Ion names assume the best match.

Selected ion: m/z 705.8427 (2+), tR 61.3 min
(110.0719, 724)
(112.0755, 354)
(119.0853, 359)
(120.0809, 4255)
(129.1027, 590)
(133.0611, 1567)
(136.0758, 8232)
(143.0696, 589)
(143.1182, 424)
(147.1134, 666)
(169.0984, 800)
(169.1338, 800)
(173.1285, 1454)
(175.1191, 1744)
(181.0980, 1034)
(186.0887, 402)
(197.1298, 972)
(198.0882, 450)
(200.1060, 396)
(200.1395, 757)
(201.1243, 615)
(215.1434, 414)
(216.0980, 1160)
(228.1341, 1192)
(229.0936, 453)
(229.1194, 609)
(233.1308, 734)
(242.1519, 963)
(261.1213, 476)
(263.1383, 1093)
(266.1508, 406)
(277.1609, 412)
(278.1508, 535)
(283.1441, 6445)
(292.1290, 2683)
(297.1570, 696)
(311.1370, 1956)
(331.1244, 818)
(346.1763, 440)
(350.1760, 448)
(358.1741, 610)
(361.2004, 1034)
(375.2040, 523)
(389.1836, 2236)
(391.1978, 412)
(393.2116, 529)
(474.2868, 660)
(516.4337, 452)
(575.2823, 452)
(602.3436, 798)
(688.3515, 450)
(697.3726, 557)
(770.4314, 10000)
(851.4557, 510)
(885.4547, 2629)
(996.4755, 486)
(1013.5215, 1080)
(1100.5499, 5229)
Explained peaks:
175.1191  y1+
361.2004  y2+
474.2868  y3+
602.3436  y4+
770.4314  y6+
885.4547  y7+
1013.5215  y8+
1100.5499  y9+
311.1370  b2+
996.4755  y8-NH3+
283.1441  a2+
169.0984  internal-PA
198.0882  internal-SQ-H2O
216.0980  internal-SQ
242.1519  internal-QI
297.1570  internal-PAQ
331.1244  internal-SQD
120.0809  Imm-F
136.0758  Imm-Y
Candidates, best first:
  FYSQDPAQIWR (very high)
Modifications: none | Monoisotopic mass: 1409.6728 Da | Error: -1.4 ppm | Bonds covered: 8 of 10 | Taxon: Homo sapiens | Observed mass: 1409.671 Da | Cleavage: one end was not made by the enzyme

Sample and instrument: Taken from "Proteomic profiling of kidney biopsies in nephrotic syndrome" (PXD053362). Sample: Homo sapiens. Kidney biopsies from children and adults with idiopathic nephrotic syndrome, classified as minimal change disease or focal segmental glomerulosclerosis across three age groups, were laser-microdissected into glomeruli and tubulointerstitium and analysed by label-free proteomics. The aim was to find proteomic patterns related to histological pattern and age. Conditions of this sample: material: laser-microdissected kidney biopsy tissue (FFPE); clinical group: idiopathic nephrotic syndrome. Digestion protease: trypsin. How were the spectra acquired? On Orbitrap Exploris 480, using HCD.